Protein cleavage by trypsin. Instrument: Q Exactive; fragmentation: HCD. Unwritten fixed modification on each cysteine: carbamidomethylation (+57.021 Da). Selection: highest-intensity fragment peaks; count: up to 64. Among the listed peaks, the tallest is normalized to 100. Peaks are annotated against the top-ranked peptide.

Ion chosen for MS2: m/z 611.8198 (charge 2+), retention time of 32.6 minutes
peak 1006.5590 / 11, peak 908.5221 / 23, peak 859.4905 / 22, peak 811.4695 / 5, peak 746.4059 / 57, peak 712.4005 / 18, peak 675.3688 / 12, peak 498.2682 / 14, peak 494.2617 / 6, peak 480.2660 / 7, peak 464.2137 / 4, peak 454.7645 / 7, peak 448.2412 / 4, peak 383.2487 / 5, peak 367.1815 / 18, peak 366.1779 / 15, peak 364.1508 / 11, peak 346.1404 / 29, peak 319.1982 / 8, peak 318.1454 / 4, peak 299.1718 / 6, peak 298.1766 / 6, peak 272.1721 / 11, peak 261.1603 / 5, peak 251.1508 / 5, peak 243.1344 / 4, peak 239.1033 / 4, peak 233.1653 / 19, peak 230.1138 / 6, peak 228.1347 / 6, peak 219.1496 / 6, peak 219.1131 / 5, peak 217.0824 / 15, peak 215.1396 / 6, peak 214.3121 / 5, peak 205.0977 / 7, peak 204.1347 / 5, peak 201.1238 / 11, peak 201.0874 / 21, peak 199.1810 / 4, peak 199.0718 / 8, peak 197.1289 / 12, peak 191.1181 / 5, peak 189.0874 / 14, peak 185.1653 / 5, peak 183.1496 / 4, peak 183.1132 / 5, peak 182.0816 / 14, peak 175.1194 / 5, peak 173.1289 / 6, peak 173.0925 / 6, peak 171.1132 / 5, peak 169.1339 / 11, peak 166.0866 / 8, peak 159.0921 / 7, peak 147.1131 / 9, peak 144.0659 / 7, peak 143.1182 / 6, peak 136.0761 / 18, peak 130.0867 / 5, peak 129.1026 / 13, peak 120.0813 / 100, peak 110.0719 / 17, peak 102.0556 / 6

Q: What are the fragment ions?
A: y1 147.1131; y3 319.1982; y4 448.2412; y6 675.3688; y7 746.4059; y8 859.4905; y9 1006.5590; b2 217.0824; b3 364.1508; y1-H2O 129.1026; y1-NH3 130.0867; y2-NH3 201.1238; b2-H2O 199.0718; b3-H2O 346.1404; a2 189.0874; internal-TA 173.0925; internal-LE-CO 215.1396; internal-NL 228.1347; internal-FI-CO 233.1653; internal-LE 243.1344; internal-FI 261.1603; internal-IAN 299.1718; Imm-E 102.0556; Imm-F 120.0813

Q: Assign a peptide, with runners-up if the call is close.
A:
* DTFIANLETAK - very strong

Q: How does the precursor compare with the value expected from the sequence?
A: Calculation gives m/z 611.8193, hence an error of +0.8 ppm.